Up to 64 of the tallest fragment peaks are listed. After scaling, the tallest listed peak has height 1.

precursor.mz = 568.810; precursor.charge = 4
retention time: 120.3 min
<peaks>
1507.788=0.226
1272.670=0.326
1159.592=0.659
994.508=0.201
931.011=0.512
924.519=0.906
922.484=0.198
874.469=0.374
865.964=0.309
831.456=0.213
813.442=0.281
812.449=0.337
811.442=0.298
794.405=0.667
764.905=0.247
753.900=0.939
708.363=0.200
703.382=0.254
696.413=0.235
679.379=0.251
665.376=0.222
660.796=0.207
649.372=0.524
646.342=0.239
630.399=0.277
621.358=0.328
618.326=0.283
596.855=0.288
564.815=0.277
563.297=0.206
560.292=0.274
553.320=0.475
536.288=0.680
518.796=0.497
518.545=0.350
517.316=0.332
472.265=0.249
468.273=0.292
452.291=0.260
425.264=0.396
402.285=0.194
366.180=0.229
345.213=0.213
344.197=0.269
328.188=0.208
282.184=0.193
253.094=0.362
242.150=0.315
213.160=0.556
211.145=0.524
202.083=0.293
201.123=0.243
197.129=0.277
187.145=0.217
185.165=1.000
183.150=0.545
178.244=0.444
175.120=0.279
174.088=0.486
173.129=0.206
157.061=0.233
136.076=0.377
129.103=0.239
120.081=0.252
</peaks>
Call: NSPLLQLPHITDYNLQHLR
Conf.: 0.99
Modified residues: none; Formula: C102H162N30O29; Calculated mass: 2271.2124 Da; Matched intensity: 30%; Protein: J domain-containing protein (dnj-29, Q9U1V9); Protein positions: 381-399; Precursor neutral mass: 2271.211 Da
Assigned peaks: 136.076 [imm Y]; 174.088 [a2]; 175.120 [y1]; 202.083 [b2]; 425.264 [y3]; 452.291 [internal PLLQ]; 472.265 [y7++]; 518.545 [y17++++]; 518.796 [y17++++ isotope]; 553.320 [y4]; 753.900 [y12++]; 865.964 [y14-NH3++]; 874.469 [y14++]; 931.011 [y15++]; 1159.592 [y9]; 1272.670 [y10]

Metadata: The biological material was derived from Caenorhabditis elegans. The sample: material: whole body; genotype: wild type; treatment: Escherichia coli OP50 (control); time: 12 h post L4 (young adult); medium: peptone-free medium plates. Peptides were generated by digestion with trypsin. These are HCD spectra acquired on Orbitrap Fusion Lumos.